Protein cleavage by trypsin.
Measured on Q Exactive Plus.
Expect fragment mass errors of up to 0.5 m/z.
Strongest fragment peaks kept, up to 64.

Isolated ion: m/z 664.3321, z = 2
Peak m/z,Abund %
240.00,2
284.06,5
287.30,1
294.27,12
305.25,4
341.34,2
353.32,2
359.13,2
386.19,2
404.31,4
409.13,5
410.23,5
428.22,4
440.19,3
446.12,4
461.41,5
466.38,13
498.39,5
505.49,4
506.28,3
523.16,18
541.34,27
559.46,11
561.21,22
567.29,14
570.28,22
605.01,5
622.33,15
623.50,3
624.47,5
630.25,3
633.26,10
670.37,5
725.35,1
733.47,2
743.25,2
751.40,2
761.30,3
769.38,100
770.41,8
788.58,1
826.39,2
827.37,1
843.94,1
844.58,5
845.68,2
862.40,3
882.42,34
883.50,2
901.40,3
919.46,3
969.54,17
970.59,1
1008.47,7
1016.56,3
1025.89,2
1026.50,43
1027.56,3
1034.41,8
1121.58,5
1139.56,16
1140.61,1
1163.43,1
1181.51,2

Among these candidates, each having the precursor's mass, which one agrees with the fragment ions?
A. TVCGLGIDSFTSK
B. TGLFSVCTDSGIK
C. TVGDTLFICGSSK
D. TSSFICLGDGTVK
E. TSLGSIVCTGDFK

Option E: TSLGSIVCTGDFK. How many b and y ions match? 1 for A, 4 for B, 2 for C, 4 for D and 19 for E.

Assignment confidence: 99%
Ion assignments: 294.27 is y2 | 409.13 is y3 | 466.38 is y4 | 567.29 is y5 | 670.37 is y6 | 769.38 is y7 | 882.42 is y8 | 969.54 is y9 | 1026.50 is y10 | 1139.56 is y11 | 570.28 is y11²⁺ | 446.12 is b5 | 559.46 is b6 | 761.30 is b8 | 862.40 is b9 | 919.46 is b10 | 1034.41 is b11 | 1181.51 is b12 | 751.40 is y7-H2O | 1008.47 is y10-H2O | 1121.58 is y11-H2O | 561.21 is y11-H2O²⁺ | 284.06 is b3-H2O | 341.34 is b4-H2O | 428.22 is b5-H2O | 541.34 is b6-H2O | 743.25 is b8-H2O | 844.58 is b9-H2O | 901.40 is b10-H2O | 1016.56 is b11-H2O | 770.41 is y7+i | 845.68 is b9-H2O+i | 883.50 is y8+i | 970.59 is y9+i | 1027.56 is y10+i | 1140.61 is y11+i